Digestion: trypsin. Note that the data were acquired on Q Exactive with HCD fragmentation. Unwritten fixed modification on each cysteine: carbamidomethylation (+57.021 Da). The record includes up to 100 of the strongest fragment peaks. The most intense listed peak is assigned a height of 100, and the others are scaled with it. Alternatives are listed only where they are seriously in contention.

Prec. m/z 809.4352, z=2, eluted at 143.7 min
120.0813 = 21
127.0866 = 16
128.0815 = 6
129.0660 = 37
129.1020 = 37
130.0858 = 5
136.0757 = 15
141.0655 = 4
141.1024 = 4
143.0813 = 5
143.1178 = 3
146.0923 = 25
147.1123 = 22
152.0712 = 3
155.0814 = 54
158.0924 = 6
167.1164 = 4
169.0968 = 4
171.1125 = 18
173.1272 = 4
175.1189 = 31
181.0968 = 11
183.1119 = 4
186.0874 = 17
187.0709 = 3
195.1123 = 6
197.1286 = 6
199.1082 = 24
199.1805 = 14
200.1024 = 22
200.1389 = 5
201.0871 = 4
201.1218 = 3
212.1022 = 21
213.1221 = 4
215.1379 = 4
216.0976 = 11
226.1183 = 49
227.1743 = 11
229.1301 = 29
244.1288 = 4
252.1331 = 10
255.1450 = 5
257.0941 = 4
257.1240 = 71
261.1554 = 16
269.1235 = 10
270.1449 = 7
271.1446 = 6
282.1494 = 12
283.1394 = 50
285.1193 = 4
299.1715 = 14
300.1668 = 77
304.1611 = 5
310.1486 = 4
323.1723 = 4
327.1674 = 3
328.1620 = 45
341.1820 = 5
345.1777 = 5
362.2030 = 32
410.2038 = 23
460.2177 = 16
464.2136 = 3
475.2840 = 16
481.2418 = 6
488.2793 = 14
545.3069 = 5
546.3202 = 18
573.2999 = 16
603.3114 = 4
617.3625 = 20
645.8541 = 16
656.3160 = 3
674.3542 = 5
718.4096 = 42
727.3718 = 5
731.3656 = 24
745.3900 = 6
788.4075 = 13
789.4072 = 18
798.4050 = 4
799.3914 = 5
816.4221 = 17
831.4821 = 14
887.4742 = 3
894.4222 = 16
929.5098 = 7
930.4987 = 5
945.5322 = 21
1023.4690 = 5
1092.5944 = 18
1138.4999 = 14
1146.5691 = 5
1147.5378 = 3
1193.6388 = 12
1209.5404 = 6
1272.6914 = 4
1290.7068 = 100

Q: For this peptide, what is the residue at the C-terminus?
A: That is lysine (K).

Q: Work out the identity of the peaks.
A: 120.0813 (F immonium), 129.0660 (b2), 129.1020 (y1-18), 130.0858 (y1-17), 147.1123 (y1), 200.1024 (b3), 226.1183 (internal GAP), 229.1301 (a4), 244.1288 (y2-17), 252.1331 (internal APT-18), 257.1240 (b4), 261.1554 (y2), 270.1449 (internal APT), 300.1668 (a5), 310.1486 (b5-18), 327.1674 (internal GAPT), 328.1620 (b5), 345.1777 (y3-17), 362.2030 (y3), 460.2177 (internal PTFN), 475.2840 (y4), 546.3202 (y5), 573.2999 (internal PTFNI), 617.3625 (y6), 645.8541 (y12^2+), 718.4096 (y7), 745.3900 (y15^2+), 831.4821 (y8), 945.5322 (y9), 1092.5944 (y10), 1193.6388 (y11), 1272.6914 (y12-18), 1290.7068 (y12)

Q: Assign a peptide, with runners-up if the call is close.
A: GAAGAPTFNITAAITNK
How sure: 99%

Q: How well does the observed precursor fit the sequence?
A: m/z calculated: 809.4334. Resulting error: +2.2 ppm.

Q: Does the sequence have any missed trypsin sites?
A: None.

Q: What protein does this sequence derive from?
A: Profilin (PFN1, A0A674GL26), residues 92 to 108.